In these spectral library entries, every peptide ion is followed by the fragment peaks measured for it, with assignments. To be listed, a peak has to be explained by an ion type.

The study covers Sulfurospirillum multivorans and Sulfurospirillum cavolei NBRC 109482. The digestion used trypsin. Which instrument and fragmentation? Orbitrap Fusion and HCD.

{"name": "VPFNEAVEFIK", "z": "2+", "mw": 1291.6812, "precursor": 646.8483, "peak_mz": [120.081,129.102,130.086,147.113,169.134,197.129,217.134,244.093,245.129,260.197,262.119,300.155,315.130,344.197,359.172,376.187,391.161,407.266,414.199,447.224,458.241,462.199,488.215,518.298,536.309,559.252,587.283,588.309,588.801,597.315,630.326,635.378,638.336,641.293,658.321,706.415,757.389,817.447,835.458,886.432,932.474,949.500,1033.501,1079.543,1096.568,1193.622], "intensity": [60,118,117,259,231,220,418,33,228,113,43,24,44,39,136,22,25,149,31,30,28,21,119,22,168,85,36,24,108,1000,22,129,33,38,107,242,33,23,194,88,43,627,40,28,557,143], "label": ["imm(F)","y1-H2O","y1-NH3","y1","a2","b2","internal-PF-CO","internal-NE","internal-PF","y2","internal-FN","internal-EAV","internal-NEA","b3","internal-PFN","internal-VEF","internal-FNE","y3","internal-NEAV","internal-AVEF","b4","internal-FNEA","internal-PFNE","y4-H2O","y4","internal-PFNEA","b5","y10-H2O++","y10-NH3++","y10++","a6","y5","p-NH3++","b6-NH3","b6","y6","b7","y7-H2O","y7","b8","y8-NH3","y8","b9","y9-NH3","y9","y10"]}
ID confidence: firm